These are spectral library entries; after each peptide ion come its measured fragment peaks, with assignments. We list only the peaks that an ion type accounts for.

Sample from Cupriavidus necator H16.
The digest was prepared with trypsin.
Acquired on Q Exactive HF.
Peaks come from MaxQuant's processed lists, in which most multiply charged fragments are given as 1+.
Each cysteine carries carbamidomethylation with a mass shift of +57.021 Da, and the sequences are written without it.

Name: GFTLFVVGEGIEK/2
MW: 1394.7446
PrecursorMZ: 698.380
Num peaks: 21
102.055 124 imm. E
120.081 999 imm. F
129.102 185 y1-H2O
147.112 245 y1
177.102 925 a2
187.144 378 int. TL-CO
205.097 583 b2
215.139 241 int. TL
247.144 164 int. FV
258.145 294 y2-H2O
276.156 255 y2
288.134 653 b3-H2O
306.145 629 b3
357.176 99 int. GEGI
389.239 108 y3
401.221 189 b4-H2O
446.261 338 y4
632.328 431 y6
731.390 341 y7
830.456 256 y8
977.527 602 y9
Confidence: 99%

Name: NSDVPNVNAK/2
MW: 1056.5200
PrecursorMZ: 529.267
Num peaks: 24
129.103 405 y1-H2O
130.086 73 y1-NH3
147.113 193 y1
174.087 385 a2
184.072 184 b2-H2O
185.056 234 b2-NH3
202.082 881 b2
203.066 72 int. SD
212.103 306 int. PN
214.117 72 int. NV
218.150 65 y2
299.098 139 b3-H2O
300.082 157 b3-NH3
311.171 158 int. VPN
315.168 83 y3-NH3
317.110 541 b3
332.193 140 y3
425.214 98 int. PNVN
431.259 80 y4
545.308 98 y5
625.330 96 y6-NH3
642.357 999 y6
741.422 101 y7
856.447 87 y8
Confidence: 99%

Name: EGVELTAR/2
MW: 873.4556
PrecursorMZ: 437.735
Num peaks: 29
102.055 999 a1
112.087 71 imm. R-NH3
129.102 533 int. GV-CO
145.098 90 int. TA-CO
157.097 57 int. GV
158.093 169 y1-NH3
159.077 120 a2
169.061 450 b2-H2O
173.093 104 int. TA
175.119 682 y1
187.072 475 b2
197.129 169 int. LT-H2O
201.124 137 int. VE-CO
215.139 111 int. LT
225.124 58 int. EL-H2O
229.120 212 int. VE
243.136 56 int. EL
246.156 328 y2
258.145 33 a3
268.130 230 b3-H2O
330.177 94 y3-NH3
347.204 830 y3
397.173 58 b4-H2O
442.275 37 y4-H2O
460.288 817 y4
571.322 416 y5-H2O
589.330 839 y5
688.397 98 y6
745.419 121 y7
Confidence: 99%